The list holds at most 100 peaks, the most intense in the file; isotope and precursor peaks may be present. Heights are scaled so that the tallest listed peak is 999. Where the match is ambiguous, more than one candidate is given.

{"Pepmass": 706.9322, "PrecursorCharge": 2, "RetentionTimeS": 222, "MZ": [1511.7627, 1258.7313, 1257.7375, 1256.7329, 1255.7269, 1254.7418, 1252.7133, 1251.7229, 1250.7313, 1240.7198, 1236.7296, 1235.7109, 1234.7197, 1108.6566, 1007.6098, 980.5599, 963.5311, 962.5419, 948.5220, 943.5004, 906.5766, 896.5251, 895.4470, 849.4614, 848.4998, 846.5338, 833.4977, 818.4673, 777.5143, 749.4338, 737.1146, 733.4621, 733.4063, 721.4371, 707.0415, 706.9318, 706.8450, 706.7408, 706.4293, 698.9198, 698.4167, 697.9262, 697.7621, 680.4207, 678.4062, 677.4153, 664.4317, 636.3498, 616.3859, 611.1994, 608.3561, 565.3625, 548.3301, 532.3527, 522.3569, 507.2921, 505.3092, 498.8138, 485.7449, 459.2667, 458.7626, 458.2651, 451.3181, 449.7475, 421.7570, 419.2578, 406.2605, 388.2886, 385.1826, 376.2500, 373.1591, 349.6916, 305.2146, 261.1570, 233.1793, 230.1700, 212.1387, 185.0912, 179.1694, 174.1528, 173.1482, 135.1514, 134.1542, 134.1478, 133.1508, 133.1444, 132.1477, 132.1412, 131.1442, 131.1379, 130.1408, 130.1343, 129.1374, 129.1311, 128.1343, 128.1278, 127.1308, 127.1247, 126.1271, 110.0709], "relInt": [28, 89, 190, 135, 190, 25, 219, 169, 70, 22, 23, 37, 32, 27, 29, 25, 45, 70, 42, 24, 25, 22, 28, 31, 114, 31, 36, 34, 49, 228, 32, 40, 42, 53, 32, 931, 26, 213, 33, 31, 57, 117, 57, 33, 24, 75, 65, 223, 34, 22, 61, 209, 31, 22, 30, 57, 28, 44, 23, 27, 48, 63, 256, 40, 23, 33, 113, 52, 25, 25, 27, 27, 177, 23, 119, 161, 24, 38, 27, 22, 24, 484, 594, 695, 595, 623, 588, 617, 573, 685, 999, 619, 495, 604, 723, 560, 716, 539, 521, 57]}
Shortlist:
  [+304.2071]-TTELVNK[+304.2071], probability 0.98
PTMs: a TMTpro tag on the N-terminus and a TMTpro tag on K7; Chemical formula: C50[13C]14H111N11[15N]4O19; Monoisotopic mass: 1411.8532 Da; Cleavages seen: 5 of 6; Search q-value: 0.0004
Fragment matches:
130.1408 → tag reporter
706.9318 → p^2
128.1343 → tag reporter
127.1308 → tag reporter
134.1478 → tag reporter
131.1379 → tag reporter
133.1444 → tag reporter
130.1343 → tag reporter
132.1412 → tag reporter
129.1311 → tag reporter
133.1508 → tag reporter
134.1542 → tag reporter
132.1477 → tag reporter
131.1442 → tag reporter
128.1278 → tag reporter
127.1247 → tag reporter
126.1271 → tag reporter
129.1374 → tag reporter
135.1514 → tag reporter
451.3181 → y1
749.4338 → b4
636.3498 → b3
565.3625 → y2
305.2146 → whole tag
697.9262 → p-H2O^2
848.4998 → b5
406.2605 → b1
962.5419 → b6
664.4317 → y3
608.3561 → a3
698.4167 → p-NH3^2
721.4371 → a4
777.5143 → y4
698.9198 → p-NH3^2 13C
548.3301 → y2-NH3
1007.6098 → y6

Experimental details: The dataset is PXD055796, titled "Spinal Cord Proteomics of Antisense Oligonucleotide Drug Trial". The sample was taken from Homo sapiens. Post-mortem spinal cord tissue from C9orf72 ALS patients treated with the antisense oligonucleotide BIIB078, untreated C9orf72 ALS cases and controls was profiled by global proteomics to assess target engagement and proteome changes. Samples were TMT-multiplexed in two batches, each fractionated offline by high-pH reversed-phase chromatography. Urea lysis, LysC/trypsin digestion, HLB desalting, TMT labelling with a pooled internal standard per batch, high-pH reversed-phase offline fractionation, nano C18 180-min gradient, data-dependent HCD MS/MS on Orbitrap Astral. Sample details: run type: fraction series; material: spinal cord tissue; extract: high-pH reversed-phase peptide fraction; fraction: 86. Protease: trypsin. Fragmentation was carried out by HCD, with Orbitrap Astral as the instrument.